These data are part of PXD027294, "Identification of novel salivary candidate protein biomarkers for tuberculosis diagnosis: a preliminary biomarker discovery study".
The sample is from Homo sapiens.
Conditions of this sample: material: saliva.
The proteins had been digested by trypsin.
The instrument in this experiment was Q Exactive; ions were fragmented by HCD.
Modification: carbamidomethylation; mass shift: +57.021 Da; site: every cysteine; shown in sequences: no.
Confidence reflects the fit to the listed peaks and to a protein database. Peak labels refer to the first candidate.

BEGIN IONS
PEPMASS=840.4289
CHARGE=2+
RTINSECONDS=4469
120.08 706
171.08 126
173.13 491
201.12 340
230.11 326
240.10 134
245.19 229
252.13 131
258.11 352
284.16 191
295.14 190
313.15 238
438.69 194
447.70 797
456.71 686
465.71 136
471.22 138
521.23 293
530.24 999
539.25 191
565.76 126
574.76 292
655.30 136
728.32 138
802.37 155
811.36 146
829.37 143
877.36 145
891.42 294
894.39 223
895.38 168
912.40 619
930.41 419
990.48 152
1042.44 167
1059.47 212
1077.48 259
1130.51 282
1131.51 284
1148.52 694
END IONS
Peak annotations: immonium F (120.08); internal-VT-CO (173.13); internal-VT (201.12); a2+ (230.11); b2-H2O+ (240.10); y2+ (245.19); b2+ (258.11); internal-PSQ-H2O (295.14); internal-PSQ (313.15); internal-PSQGT (471.22); b7+ (728.32); b8-H2O+ (811.36); b8+ (829.37); b9-H2O+ (912.40); b9+ (930.41); b10-H2O+ (1059.47); b10+ (1077.48); b11-H2O+ (1130.51); b11-NH3+ (1131.51); b11+ (1148.52)
Suggested sequence: QEPSQGTTTFAVTSIL
Certainty: good, 90%
Modifications: none
Monoisotopic mass: 1678.8414 Da
Precursor mass error: +1.1 ppm
Bond coverage: 7 of 15
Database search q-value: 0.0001
From protein: Immunoglobulin heavy constant alpha 1 (IGHA1, P01876)
Position in protein: 283-298
Protein's organism: Homo sapiens
Specificity: one end was not made by the enzyme